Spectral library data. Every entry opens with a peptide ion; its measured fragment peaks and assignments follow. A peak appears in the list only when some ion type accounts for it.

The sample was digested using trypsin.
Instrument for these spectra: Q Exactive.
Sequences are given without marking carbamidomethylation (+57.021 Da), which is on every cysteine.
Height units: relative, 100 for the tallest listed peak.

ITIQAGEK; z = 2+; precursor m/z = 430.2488
101.070 17 Imm-Q
102.055 15 Imm-E
129.065 3 internal AG
129.102 42 y1-H2O
130.086 13 y1-NH3
147.113 24 y1
187.072 17 internal GE
187.145 100 a2
197.128 16 b2-H2O
200.104 6 internal QA
215.140 28 b2
242.150 20 internal IQ
258.145 9 y2-H2O
325.188 5 internal TIQ-H2O
333.177 44 y3
343.198 8 internal TIQ
404.215 85 y4
514.263 21 y5-H2O
515.246 52 y5-NH3
532.272 53 y5
645.357 88 y6
746.405 74 y7
Probability: 99%

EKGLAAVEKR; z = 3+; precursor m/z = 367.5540
102.056 16 a1
112.088 6 Imm-R-NH3
158.093 11 y1-NH3
175.120 100 y1
207.627 5 y3-H2O++
240.135 43 b2-H2O
242.150 22 internal GLA
258.145 6 b2
266.165 7 y4++
286.189 14 y2-NH3
297.158 9 b3-H2O
301.686 16 y5++
303.215 88 y2
313.188 6 internal GLAA
410.240 11 b4-H2O
414.247 13 y3-H2O
422.258 6 y8++
432.257 98 y3
481.277 17 b5-H2O
531.326 44 y4
552.313 7 b6-H2O
602.362 37 y5
673.402 60 y6
Probability: 99%

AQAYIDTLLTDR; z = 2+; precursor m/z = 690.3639
101.072 9 Imm-Q
112.087 5 Imm-R-NH3
136.076 22 Imm-Y
158.092 6 y1-NH3
175.120 46 y1
182.093 3 b2-H2O
183.077 43 b2-NH3
187.145 3 internal TL-CO
197.129 15 internal TL-H2O
199.072 3 internal DT-H2O
200.103 100 b2
207.113 10 internal AY-CO
215.139 4 internal TL
217.081 5 internal DT
229.119 2 internal ID
235.108 10 internal AY
254.114 7 b3-NH3
271.141 49 b3
273.120 4 y2-NH3
290.146 4 y2
312.157 9 internal IDT-H2O
330.168 10 internal IDT
348.191 2 internal AYI
363.169 2 internal QAY
374.168 6 y3-NH3
391.197 7 y3
392.185 2 internal YID
443.250 2 internal IDTL
487.253 2 y4-NH3
493.230 2 internal YIDT
504.278 12 y4
617.360 6 y5
700.400 2 y6-H2O
718.410 55 y6
815.421 2 y7-H2O
833.440 53 y7
928.508 2 y8-H2O
946.522 46 y8
1109.588 39 y9
1180.623 77 y10
1291.653 3 y11-NH3
Probability: 99%

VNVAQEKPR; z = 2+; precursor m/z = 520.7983
101.071 3 Imm-Q
143.118 3 internal VA-CO
171.112 2 internal VA
175.119 9 y1
186.124 23 a2
197.093 16 b2-NH3
200.103 6 internal AQ
214.119 82 b2
255.146 7 y2-NH3
258.109 2 internal QE
272.172 21 y2
285.155 4 internal NVA
313.186 8 b3
320.675 2 y5-NH3++
329.146 3 internal AQE
329.187 1 y5++
383.241 2 y3-NH3
400.268 16 y3
471.264 3 y8++
512.284 2 b5
529.311 18 y4
639.357 10 y5-H2O
640.346 6 y5-NH3
657.371 37 y5
711.383 7 y6-NH3
728.407 100 y6
810.445 1 y7-NH3
827.476 43 y7
924.492 5 y8-NH3
941.517 16 y8
Probability: 99%